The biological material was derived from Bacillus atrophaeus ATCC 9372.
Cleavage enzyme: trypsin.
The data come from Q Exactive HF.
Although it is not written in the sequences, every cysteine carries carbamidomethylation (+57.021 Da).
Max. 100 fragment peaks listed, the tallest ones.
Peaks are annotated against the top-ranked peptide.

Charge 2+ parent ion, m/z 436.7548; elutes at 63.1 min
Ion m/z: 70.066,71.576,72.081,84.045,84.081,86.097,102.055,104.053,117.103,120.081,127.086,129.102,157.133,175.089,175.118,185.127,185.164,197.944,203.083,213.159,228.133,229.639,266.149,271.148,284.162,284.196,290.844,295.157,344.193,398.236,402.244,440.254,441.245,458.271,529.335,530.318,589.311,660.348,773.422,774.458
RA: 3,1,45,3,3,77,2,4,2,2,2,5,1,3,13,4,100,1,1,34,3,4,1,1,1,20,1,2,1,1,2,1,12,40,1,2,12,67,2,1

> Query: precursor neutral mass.
The m/z less the proton mass (1.00728), all multiplied by 2, is 871.495 Da.

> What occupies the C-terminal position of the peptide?
It is arginine (R).

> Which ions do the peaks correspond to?
175.12  y1
458.27  y4
229.64  y4^2
589.31  y5
295.16  y5^2
660.35  y6
213.16  b2
284.20  b3
344.19  y3-17
441.25  y4-17
185.16  a2
157.13  internal IA-28
175.09  internal AM-28
185.13  internal IA
203.08  internal AM
266.15  internal PSV-18
284.16  internal PSV
70.07  immonium P
72.08  immonium V
86.10  immonium L/I
104.05  immonium M

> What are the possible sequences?
VIAMPSVR
Estimated probability: 99%

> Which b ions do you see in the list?
b2 and b3.